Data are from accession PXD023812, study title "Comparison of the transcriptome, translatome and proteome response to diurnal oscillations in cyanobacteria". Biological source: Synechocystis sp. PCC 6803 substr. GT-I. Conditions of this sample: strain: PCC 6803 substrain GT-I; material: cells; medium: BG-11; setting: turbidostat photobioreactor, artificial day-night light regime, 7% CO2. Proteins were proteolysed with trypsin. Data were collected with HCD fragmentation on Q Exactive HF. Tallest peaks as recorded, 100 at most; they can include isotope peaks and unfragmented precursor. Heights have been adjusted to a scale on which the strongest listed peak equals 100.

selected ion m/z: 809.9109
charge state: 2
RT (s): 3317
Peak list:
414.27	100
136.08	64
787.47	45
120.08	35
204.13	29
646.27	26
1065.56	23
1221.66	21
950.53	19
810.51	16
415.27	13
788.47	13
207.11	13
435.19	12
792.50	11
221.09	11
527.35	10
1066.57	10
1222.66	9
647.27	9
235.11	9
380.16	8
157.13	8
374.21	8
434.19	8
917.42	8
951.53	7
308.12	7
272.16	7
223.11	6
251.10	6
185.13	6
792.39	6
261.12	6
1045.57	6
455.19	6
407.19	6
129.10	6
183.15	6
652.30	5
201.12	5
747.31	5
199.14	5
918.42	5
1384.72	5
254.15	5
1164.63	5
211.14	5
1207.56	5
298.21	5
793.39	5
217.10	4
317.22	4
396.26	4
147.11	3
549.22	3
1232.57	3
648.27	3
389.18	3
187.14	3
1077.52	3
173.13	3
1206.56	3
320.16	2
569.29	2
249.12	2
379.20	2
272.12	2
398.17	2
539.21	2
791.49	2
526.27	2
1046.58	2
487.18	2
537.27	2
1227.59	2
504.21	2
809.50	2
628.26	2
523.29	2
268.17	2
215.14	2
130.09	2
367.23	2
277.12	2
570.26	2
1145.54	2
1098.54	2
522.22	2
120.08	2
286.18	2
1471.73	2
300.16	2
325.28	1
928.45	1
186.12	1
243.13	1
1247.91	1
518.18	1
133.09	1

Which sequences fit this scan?
FSYGVDYPYLPIGK [0.99]

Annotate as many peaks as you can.
y1 at 147.11; y2 at 204.13; y3 at 317.22; y4 at 414.27; y5 at 527.35; y7 at 787.47; y8 at 950.53; y9 at 1065.56; y10 at 1164.63; y11 at 1221.66; y12 at 1384.72; b2 at 235.11; b3 at 398.17; b4 at 455.19; y1-18 at 129.10; y1-17 at 130.09; y2-18 at 186.12; y4-18 at 396.26; b2-18 at 217.10; b3-18 at 380.16; a2 at 207.11; internal-LP-28 at 183.15; internal-LP at 211.14; internal-YG at 221.09; internal-SY-28 at 223.11; internal-SY at 251.10; internal-YP at 261.12; internal-PIG at 268.17; internal-GVD at 272.12; internal-SYG at 308.12; internal-YGV at 320.16; internal-PYL at 374.21; internal-SYGV at 407.19; internal-YGVD at 435.19; internal-YPYL at 537.27; internal-DYPY at 539.21; imm(F) at 120.08; imm(Y) at 136.08; y4 isotope at 415.27; y7 isotope at 788.47; y8 isotope at 951.53; y9 isotope at 1066.57; y11 isotope at 1222.66

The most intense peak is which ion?
The signal at m/z 414.27 corresponds to y4, namely the last 4 residues (PIGK), charge 1+.